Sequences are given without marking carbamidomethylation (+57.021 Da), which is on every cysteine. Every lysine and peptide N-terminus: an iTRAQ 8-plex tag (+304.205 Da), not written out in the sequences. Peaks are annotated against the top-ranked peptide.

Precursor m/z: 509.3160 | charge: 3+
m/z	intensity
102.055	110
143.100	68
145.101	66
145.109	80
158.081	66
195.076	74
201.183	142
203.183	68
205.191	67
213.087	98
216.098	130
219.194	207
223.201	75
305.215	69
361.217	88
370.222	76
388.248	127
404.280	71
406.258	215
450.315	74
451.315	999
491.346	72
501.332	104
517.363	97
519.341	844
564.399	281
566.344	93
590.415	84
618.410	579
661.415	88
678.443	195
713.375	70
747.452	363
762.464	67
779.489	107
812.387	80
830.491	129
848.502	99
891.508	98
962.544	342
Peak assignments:
ion	m/z
y1	451.315
y2	564.399
y3	678.443
y4	779.489
b1	406.258
b2	519.341
b3	618.410
b4	747.452
b5	848.502
b6	962.544
y3-NH3	661.415
y4-NH3	762.464
y5-NH3	891.508
b2-H2O	501.332
b5-H2O	830.491
a2	491.346
a3	590.415
int. TN	216.098
imm. E	102.055
tag ion	305.215
What it could be:
- TLVETNIK (0.99)
Mass error: -4.9 ppm
Intensity explained: 74%
Precursor neutral mass: 1524.926 Da
Order taken from the database: none

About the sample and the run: The sample under study is from Phaeodactylum tricornutum. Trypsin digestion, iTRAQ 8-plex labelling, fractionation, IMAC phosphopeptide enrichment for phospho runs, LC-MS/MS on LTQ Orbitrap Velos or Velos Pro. Sample details: material: cells; fraction: fraction 4. The peptides were measured on LTQ Orbitrap Velos.